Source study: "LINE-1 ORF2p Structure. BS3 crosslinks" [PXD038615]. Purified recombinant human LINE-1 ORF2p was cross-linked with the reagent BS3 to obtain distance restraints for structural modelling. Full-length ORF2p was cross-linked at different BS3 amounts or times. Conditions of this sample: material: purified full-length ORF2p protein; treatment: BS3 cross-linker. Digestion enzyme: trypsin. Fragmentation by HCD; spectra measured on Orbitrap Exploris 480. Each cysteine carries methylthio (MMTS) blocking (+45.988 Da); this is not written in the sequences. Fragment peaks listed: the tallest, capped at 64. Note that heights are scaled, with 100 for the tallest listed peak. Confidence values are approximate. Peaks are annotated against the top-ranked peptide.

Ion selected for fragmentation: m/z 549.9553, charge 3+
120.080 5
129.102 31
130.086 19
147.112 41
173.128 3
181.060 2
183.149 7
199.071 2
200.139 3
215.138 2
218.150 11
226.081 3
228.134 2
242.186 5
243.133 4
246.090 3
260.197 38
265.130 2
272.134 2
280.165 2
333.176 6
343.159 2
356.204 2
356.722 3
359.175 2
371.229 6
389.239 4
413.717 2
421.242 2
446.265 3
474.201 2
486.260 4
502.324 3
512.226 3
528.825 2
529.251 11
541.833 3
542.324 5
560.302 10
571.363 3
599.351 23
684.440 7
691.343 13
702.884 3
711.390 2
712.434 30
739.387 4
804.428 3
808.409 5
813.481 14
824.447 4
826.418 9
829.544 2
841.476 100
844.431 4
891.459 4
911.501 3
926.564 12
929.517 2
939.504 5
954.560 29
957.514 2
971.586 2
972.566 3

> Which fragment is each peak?
120.080 Imm-F
129.102 y1-18
130.086 y1-17
147.112 y1
200.139 y2-18
218.150 y2
226.081 b2-18
265.130 b4-18^2
333.176 y3
343.159 int NID
359.175 int LMN
413.717 b7-18^2
446.265 y4
474.201 int MNID
529.251 b4-18
560.302 y5
691.343 y6
702.884 y12^2
739.387 b6-18
804.428 y7
826.418 b7-18
844.431 b7
891.459 y8
929.517 a8
939.504 b8-18
957.514 b8

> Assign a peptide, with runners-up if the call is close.
1. ENFRPISLMNIDAK (very high, 99%)

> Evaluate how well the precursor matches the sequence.
With a calculated m/z of 549.9556, the error comes to -0.6 ppm.

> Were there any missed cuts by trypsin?
It has none.

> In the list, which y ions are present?
y1, y2, y3, y4, y5, y6, y7, y8 and y12.

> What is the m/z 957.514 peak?
For m/z 957.514, the assignment is b8: the first 8 residues (ENFRPISL), charge 1+.